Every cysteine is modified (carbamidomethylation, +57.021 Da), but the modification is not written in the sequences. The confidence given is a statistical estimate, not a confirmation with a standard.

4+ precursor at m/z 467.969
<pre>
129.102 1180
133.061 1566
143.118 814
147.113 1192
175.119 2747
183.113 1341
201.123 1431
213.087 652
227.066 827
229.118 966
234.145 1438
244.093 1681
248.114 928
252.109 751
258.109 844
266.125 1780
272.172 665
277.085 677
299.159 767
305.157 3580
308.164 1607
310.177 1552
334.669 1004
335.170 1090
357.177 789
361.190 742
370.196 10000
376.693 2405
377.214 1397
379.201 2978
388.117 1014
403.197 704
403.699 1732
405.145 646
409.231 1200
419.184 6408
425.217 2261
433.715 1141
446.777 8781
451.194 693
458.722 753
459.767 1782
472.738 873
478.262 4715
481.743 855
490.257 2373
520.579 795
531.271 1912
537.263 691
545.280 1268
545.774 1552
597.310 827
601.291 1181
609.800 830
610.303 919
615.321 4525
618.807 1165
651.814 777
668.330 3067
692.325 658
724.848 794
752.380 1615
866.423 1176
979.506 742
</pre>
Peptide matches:
#1 LDQEM[+15.9949]EQLNHHTTTR: 0.99
Modifications: oxidation on M5; Molecular formula: C75H121N25O29S; Calculated monoisotopic mass: 1867.8483 Da; Protein: DNA repair protein RAD50 (RAD50, Q92878); Measured neutral mass: 1867.847 Da; Order taken from the database: L1-D2, E6-Q7
Fragment ions:
<pre>
129.102 1180 ?
133.061 1566 ?
143.118 814 ?
147.113 1192 ?
175.119 2747 y1
183.113 1341 ?
201.123 1431 a2
213.087 652 ?
227.066 827 ?
229.118 966 b2
234.145 1438 ?
244.093 1681 ?
248.114 928 ?
252.109 751 ?
258.109 844 ?
266.125 1780 ?
272.172 665 ?
277.085 677 ?
299.159 767 y5-H2O^2
305.157 3580 ?
308.164 1607 y5^2
310.177 1552 ?
334.669 1004 ?
335.170 1090 ?
357.177 789 b3
361.190 742 ?
370.196 10000 ?
376.693 2405 y6^2
377.214 1397 y3
379.201 2978 ?
388.117 1014 ?
403.197 704 ?
403.699 1732 ?
405.145 646 internal QEM[+15.9949]
409.231 1200 ?
419.184 6408 ?
425.217 2261 ?
433.715 1141 y7^2
446.777 8781 ?
451.194 693 ?
458.722 753 ?
459.767 1782 ?
472.738 873 ?
478.262 4715 y4
481.743 855 y8-NH3^2
490.257 2373 y8^2
520.579 795 ?
531.271 1912 ?
537.263 691 ?
545.280 1268 y9-H2O^2
545.774 1552 y9-NH3^2
597.310 827 y5-H2O
601.291 1181 ?
609.800 830 y10-H2O^2
610.303 919 y10-H2O^2 iso1
615.321 4525 y5
618.807 1165 y10^2
651.814 777 ?
668.330 3067 ?
692.325 658 y11^2
724.848 794 ?
752.380 1615 y6
866.423 1176 y7
979.506 742 y8
</pre>

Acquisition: The sample was obtained from Homo sapiens. Sample details: clinical group: histologically normal; time: adult; material: CD4+ T cells; extract: basic reversed-phase peptide fractionation; method: basic reversed-phase fractionation, LTQ Orbitrap Elite; fraction: 20. Digestion was done with trypsin. Note that fragmentation was by HCD.